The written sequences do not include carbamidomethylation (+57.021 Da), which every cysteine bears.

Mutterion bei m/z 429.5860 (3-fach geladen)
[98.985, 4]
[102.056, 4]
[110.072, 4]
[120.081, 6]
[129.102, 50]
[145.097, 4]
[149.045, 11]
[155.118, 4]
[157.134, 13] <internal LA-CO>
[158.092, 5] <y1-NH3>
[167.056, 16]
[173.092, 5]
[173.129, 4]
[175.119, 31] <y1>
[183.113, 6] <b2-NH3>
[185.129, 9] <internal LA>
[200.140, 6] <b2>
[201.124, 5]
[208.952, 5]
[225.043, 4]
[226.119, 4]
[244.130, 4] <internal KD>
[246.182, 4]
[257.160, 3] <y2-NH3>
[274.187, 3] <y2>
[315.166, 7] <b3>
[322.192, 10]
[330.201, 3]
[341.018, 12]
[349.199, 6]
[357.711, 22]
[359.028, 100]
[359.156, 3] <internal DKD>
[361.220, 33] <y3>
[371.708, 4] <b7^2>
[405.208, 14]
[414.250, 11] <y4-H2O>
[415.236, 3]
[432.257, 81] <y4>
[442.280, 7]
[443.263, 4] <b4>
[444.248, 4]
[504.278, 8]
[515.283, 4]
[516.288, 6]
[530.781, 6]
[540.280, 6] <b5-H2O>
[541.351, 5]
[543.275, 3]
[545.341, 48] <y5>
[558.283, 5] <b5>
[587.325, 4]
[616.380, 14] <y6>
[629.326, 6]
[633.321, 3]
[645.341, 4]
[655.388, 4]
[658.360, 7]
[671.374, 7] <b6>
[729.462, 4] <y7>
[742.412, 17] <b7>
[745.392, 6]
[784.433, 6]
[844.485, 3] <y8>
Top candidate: AKDKDLALASVR
Probability correct: 99%
Chemical formula: C55H99N17O18; Error: +0.6 ppm; Intensity explained: 46%; Backbone bonds with an ion: 10 of 11; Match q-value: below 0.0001; From protein: Amidohydrolase-related domain-containing protein (FRAAL3478, Q0RK38); Location: 119-130; Taxon: Frankia alni; Measured neutral mass: 1285.736 Da

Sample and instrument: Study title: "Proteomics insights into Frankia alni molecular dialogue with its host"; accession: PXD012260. The material is from Frankia alni ACN14a. Digested with trypsin. Analysis was carried out on Q Exactive.